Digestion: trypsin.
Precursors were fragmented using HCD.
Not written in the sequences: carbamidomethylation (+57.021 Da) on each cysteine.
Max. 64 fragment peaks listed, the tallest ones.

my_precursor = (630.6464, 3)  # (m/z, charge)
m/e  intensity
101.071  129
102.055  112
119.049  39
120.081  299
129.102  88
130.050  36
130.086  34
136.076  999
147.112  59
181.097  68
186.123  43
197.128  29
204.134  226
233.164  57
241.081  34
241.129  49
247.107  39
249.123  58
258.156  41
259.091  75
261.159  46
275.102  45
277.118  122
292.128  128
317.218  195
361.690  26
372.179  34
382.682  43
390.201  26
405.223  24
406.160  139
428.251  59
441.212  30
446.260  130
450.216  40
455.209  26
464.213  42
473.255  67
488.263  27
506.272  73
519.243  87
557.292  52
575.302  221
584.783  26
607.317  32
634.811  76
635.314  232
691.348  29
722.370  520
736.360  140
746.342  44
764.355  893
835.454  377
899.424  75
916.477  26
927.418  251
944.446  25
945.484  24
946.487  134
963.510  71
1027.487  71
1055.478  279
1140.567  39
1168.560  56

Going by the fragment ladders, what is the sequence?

The precursor is at m/z 630.6464, its charge is 3+, and its neutral mass is 1888.917 Da.

y ladder, read from the C-terminal end, beginning with water plus a proton (19.018):
y1 147.112: +128.094 = K
y2 204.134: +57.022 = G
y3 317.218: +113.084 = L/I
y4 446.260: +129.042 = E
y5 575.302: +129.042 = E
y6 722.370: +147.068 = F
y7 835.454: +113.084 = L/I
y8 963.510: +128.056 = Q
Remaining mass between the last y ion and MH+: 926.41 = an unresolved gap

b series, N-terminal end first, starting from the mass of a proton (1.007):
b2 258.156: +257.149 = a gap that may be E + K, or R + T (this step gives no order)
b3 405.223: +147.067 = F
b4 506.272: +101.049 = T
b5 635.314: +129.042 = E
b6 764.355: +129.041 = E
b7 927.418: +163.063 = Y
b8 1055.478: +128.060 = Q
b9 1168.560: +113.082 = L/I

These steps get as far as <gap 257.149>FTEEYQLFEELGK, leaving the gaps open. Mass does not tell L from I, so L stands for either.

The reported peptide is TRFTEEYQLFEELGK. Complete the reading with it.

TR weighs 257.149, for the gap of 257.149.
Peptide mass: 1888.921 Da (calculated).

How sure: firm, 99%
Fragment annotation:
immonium Q 101.071
immonium E 102.055
immonium F 120.081
y1-H2O 129.102
y1-NH3 130.086
immonium Y 136.076
y1 147.112
y2-H2O 186.123
y2 204.134
internal LF-CO 233.164
internal EE-H2O 241.081
b2-NH3 241.129
internal FT 249.123
b2 258.156
internal EE 259.091
internal LF 261.159
internal FE 277.118
internal YQ 292.128
y3 317.218
y6(2+) 361.690
b6(2+) 382.682
internal LFE 390.201
b3 405.223
internal FEE 406.160
y4-H2O 428.251
y4 446.260
b7-H2O(2+) 455.209
b7(2+) 464.213
y8-H2O(2+) 473.255
b4-H2O 488.263
b4 506.272
internal LFEE 519.243
y5-H2O 557.292
y5 575.302
b9(2+) 584.783
a5 607.317
b5 635.314
y6 722.370
a6 736.360
b6-H2O 746.342
b6 764.355
y7 835.454
a7 899.424
b7 927.418
y8-NH3 946.487
y8 963.510
a8 1027.487
b8 1055.478
a9 1140.567
b9 1168.560